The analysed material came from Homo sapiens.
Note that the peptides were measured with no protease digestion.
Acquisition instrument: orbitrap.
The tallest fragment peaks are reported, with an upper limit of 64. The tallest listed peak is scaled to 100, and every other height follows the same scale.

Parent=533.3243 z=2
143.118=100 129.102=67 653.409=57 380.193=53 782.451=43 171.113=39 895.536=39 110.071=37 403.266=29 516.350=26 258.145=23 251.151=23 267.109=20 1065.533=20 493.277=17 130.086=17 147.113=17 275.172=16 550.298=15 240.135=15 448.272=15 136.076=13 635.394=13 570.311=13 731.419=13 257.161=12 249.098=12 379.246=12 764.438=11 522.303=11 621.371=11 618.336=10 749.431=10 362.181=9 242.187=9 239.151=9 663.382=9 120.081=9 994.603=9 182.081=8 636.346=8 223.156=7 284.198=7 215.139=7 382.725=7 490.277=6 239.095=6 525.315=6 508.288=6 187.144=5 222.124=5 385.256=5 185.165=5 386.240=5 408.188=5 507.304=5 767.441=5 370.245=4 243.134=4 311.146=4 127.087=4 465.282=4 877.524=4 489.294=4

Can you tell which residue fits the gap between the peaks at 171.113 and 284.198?
The peaks are 113.085 apart, matching leucine or isoleucine (L/I) with residue mass 113.084.

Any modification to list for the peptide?
No modifications to list.

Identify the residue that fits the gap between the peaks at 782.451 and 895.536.
The distance between the peaks is 113.085, which fits the residue mass of leucine or isoleucine (L/I), 113.084.

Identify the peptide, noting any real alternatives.
AVIEHLKQK
Confidence: high, 99%

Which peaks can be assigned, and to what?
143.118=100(a2+) 129.102=67(y1-H2O+) 653.409=57(y5+) 380.193=53(int IEH) 782.451=43(y6+) 171.113=39(b2+) 895.536=39(y7+) 110.071=37(imm H) 403.266=29(y3+) 516.350=26(y4+) 258.145=23(y2-NH3+) 251.151=23(int HL) 267.109=20(int EH) 1065.533=20(unassigned) 493.277=17(int IEHL) 130.086=17(y1-NH3+) 147.113=17(y1+) 275.172=16(y2+) 550.298=15(b5+) 240.135=15(unassigned) 448.272=15(y7++) 136.076=13(unassigned) 635.394=13(unassigned) 570.311=13(unassigned) 731.419=13(unassigned) 257.161=12(y2-H2O+) 249.098=12(int EH-H2O) 379.246=12(int HLK) 764.438=11(y6-H2O+) 522.303=11(a5+) 621.371=11(unassigned) 618.336=10(unassigned) 749.431=10(unassigned) 362.181=9(int IEH-H2O) 242.187=9(int LK) 239.151=9(unassigned) 663.382=9(b6+) 120.081=9(unassigned) 994.603=9(y8+) 182.081=8(unassigned) 636.346=8(unassigned) 223.156=7(int HL-CO) 284.198=7(b3+) 215.139=7(int IE-CO) 382.725=7(y6-H2O++) 490.277=6(unassigned) 239.095=6(unassigned) 525.315=6(unassigned) 508.288=6(int EHLK) 187.144=5(unassigned) 222.124=5(unassigned) 385.256=5(y3-H2O+) 185.165=5(unassigned) 386.240=5(y3-NH3+) 408.188=5(unassigned) 507.304=5(int HLKQ) 767.441=5(unassigned) 370.245=4(int LKQ) 243.134=4(int IE) 311.146=4(unassigned) 127.087=4(unassigned) 465.282=4(unassigned) 877.524=4(y7-H2O+) 489.294=4(y8-NH3++)